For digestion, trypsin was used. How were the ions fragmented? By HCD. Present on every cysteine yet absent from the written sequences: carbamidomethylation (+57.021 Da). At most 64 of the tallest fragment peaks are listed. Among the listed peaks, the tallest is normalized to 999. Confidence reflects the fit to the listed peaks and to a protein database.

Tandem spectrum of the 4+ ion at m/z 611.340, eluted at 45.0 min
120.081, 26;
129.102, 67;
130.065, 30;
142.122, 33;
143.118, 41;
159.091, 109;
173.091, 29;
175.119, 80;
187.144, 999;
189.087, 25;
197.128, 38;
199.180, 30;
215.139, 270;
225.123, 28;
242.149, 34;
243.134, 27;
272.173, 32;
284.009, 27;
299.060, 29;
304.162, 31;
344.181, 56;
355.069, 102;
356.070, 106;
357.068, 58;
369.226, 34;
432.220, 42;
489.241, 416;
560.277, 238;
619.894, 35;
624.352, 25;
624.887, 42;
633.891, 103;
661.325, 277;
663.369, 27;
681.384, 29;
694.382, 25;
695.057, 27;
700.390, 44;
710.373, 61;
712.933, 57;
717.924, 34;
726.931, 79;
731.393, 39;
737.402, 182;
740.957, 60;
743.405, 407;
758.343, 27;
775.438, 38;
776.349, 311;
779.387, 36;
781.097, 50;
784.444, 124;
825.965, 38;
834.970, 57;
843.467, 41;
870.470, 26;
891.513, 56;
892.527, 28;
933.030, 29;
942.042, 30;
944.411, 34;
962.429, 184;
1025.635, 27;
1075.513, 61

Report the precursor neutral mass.
A neutral mass of 2441.331 Da follows from (m/z − 1.00728) × 4.

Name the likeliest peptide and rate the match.
TIELDGKKIKLQIWDTAGQER
Estimated confidence: 99%

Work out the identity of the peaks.
y1 at 175.119 | y2 at 304.162 | y3 at 432.220 | y4 at 489.241 | y5 at 560.277 | y6 at 661.325 | y7 at 776.349 | y8 at 962.429 | y9 at 1075.513 | y14(2+) at 843.467 | y16(3+) at 624.352 | y18(3+) at 700.390 | y19(3+) at 743.405 | y20(3+) at 781.097 | b2 at 215.139 | b3 at 344.181 | b13(2+) at 740.957 | b15(2+) at 891.513 | b16(2+) at 942.042 | y7-H2O at 758.343 | y8-H2O at 944.411 | b2-H2O at 197.128 | b16-H2O(2+) at 933.030 | a2 at 187.144 | TA internal at 173.091 | IE-H2O internal at 225.123 | LQ internal at 242.149 | IE internal at 243.134 | immonium W at 159.091

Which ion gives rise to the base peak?
m/z 187.144 corresponds to a2, i.e. the first 2 residues (TI), charge 1+, minus CO.

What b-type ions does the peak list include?
b2, b3, b13, b15 and b16.

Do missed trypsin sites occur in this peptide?
3, after K7, K8 and K10.

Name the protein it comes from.
Ras-related protein Rab-8B (RAB8B, Q92930), residues 49 to 69.